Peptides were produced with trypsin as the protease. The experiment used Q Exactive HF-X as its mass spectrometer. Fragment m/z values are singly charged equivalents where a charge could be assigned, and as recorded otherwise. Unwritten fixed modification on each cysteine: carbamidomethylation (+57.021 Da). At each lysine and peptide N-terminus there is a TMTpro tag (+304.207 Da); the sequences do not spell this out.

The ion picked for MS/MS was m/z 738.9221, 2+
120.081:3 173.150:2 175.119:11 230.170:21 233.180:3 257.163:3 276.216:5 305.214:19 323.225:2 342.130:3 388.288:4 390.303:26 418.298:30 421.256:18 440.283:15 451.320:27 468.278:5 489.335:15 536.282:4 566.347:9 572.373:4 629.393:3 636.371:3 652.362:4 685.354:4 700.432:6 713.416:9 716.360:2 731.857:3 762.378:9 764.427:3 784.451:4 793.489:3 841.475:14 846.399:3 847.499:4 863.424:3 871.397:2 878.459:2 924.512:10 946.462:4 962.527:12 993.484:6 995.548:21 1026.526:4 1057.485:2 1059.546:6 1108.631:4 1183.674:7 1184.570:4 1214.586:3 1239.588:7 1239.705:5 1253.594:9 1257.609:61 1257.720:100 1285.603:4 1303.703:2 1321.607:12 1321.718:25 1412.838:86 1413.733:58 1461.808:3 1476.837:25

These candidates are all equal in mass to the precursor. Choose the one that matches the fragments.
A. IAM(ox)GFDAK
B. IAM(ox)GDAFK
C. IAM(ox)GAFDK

C, i.e. IAM(ox)GAFDK. The number of matched b and y ions is 9 for A, 9 for B and 11 for C.

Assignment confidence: 99%
Explained peaks: 120.081 immonium F; 305.214 whole tag; 390.303 a1+; 418.298 b1+; 451.320 y1+; 489.335 b2+; 566.347 y2+; 572.373 b3-CH4SO+; 629.393 b4-CH4SO+; 636.371 b3+; 700.432 b5-CH4SO+; 713.416 y3+; 764.427 b5+; 784.451 y4+; 841.475 y5+; 847.499 b6-CH4SO+; 924.512 y6-CH4SO+; 962.527 b7-CH4SO+; 995.548 y7-CH4SO+; 1026.526 b7+; 1059.546 y7+; 1476.837 p+